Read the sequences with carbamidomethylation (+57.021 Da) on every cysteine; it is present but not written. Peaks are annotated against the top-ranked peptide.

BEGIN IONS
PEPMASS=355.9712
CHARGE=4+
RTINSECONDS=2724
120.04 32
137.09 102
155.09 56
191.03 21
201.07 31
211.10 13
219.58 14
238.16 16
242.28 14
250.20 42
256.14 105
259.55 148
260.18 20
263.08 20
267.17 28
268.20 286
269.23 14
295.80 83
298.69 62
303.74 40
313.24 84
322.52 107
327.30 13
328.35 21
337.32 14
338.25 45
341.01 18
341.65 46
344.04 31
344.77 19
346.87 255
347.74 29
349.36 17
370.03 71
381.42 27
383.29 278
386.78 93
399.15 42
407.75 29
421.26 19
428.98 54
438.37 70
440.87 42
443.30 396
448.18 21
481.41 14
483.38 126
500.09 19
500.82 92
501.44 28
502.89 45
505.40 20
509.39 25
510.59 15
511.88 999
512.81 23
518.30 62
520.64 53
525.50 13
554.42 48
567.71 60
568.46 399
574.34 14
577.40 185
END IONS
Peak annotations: immonium F at 120.04 | y1-H2O+ at 137.09 | y1+ at 155.09 | b2-H2O+ at 256.14 | y2+ at 268.20 | y6++ at 303.74 | y3+ at 381.42 | y10+++ at 383.29 | y7++ at 386.78 | y4+ at 438.37 | y8++ at 443.30 | b8-H2O++ at 483.38 | y9++ at 500.82 | y5+ at 509.39 | b9-H2O++ at 511.88 | b4-H2O+ at 518.30 | b10-H2O++ at 568.46 | b10++ at 577.40
Proposed sequence: K[+8.0142]HFDLR[+10.0083]PAGIIK[+8.0142] (prob. 0.99)
PTMs: a heavy SILAC label on K1, a heavy SILAC label on R6 and a heavy SILAC label on K12
Share of listed intensity explained: 65%
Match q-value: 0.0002
Taxon: Staphylococcus aureus
Precursor neutral mass: 1419.856 Da

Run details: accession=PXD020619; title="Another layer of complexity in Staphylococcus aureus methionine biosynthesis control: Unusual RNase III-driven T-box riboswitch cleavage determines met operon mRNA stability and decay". Derived from Staphylococcus aureus subsp. aureus str. Newman. The proteins were cleaved with trypsin. Fragmented by CID. Fragment m/z values are accurate only to about 0.5.